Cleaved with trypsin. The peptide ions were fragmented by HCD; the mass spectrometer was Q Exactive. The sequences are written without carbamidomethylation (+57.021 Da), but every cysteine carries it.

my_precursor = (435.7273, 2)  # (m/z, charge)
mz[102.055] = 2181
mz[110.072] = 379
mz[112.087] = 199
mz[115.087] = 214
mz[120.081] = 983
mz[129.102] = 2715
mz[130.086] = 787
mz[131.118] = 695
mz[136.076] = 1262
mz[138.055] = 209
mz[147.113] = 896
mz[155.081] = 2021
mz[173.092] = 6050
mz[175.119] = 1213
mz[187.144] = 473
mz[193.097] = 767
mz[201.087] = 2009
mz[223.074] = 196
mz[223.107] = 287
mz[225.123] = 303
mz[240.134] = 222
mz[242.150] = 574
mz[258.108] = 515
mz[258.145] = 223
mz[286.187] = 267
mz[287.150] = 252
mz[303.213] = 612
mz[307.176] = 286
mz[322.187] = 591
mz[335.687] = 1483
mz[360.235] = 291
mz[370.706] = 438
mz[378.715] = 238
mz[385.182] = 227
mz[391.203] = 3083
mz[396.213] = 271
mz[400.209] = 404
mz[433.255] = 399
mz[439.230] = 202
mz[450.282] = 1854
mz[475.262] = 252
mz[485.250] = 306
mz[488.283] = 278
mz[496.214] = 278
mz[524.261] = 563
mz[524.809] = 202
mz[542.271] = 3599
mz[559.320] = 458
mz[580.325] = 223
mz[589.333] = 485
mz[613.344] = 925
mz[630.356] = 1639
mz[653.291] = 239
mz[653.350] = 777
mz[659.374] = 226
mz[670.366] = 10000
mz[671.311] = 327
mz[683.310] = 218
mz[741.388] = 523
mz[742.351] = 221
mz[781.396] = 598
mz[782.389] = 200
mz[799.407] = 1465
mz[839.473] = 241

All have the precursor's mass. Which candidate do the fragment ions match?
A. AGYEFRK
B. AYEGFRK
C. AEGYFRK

Answer: C
How many b and y ions match? 5 for A, 5 for B and 11 for C.

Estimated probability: 0.99
Matched peaks: 102.055 is imm E; 112.087 is imm R-NH3; 120.081 is imm F; 129.102 is y1-H2O; 130.086 is y1-NH3; 136.076 is imm Y; 147.113 is y1; 173.092 is a2; 201.087 is b2; 258.108 is b3; 286.187 is y2-NH3; 303.213 is y2; 307.176 is y4 2+; 335.687 is y5 2+; 391.203 is y6-H2O 2+; 400.209 is y6 2+; 433.255 is y3-NH3; 450.282 is y3; 524.261 is int GYFR; 613.344 is y4; 670.366 is y5; 781.396 is y6-H2O; 782.389 is y6-NH3; 799.407 is y6